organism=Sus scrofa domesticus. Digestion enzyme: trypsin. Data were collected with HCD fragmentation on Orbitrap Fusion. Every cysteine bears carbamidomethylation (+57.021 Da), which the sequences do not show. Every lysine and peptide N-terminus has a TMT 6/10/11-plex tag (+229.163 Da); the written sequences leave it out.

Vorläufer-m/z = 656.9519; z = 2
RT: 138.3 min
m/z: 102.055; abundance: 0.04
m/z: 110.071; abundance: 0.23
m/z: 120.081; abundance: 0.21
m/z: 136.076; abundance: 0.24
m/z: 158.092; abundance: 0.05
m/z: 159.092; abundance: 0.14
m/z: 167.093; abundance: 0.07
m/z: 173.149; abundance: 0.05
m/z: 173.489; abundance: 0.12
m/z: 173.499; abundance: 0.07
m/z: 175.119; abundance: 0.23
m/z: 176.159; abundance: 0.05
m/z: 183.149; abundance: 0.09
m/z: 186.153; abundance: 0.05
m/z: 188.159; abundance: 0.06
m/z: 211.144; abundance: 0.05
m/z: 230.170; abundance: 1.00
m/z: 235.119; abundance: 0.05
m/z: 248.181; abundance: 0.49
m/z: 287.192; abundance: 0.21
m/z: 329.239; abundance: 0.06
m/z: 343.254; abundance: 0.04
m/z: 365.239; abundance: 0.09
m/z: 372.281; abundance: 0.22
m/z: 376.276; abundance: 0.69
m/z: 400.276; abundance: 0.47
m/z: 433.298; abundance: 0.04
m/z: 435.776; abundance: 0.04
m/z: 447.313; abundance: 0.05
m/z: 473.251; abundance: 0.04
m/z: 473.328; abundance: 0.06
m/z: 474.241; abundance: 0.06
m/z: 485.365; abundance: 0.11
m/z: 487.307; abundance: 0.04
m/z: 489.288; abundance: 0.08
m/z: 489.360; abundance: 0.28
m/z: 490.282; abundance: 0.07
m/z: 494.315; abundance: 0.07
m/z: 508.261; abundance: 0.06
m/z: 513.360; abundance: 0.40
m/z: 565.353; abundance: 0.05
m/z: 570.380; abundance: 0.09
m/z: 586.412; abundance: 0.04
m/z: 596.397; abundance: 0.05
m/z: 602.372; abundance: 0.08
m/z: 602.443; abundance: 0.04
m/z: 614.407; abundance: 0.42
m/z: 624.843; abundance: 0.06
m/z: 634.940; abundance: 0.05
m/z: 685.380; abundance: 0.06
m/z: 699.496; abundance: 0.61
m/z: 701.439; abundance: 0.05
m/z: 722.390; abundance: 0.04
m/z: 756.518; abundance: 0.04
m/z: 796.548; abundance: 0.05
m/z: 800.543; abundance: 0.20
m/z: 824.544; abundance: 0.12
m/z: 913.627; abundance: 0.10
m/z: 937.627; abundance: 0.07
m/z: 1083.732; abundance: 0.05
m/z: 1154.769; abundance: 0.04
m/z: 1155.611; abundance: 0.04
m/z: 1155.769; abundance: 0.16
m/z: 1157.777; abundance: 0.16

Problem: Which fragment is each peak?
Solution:
y1 376.276
y2 489.360
y3 602.443
y4 699.496
y5 800.543
y6 913.627
b1 287.192
b2 400.276
b3 513.360
b4 614.407
b6 824.544
b7 937.627
b4-18 596.397
a2 372.281
a3 485.365
a4 586.412
a6 796.548
PI-28 internal 183.149
PI internal 211.144
cleaved tag 230.170

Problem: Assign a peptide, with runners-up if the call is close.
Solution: {"GLITPIIK": 0.99}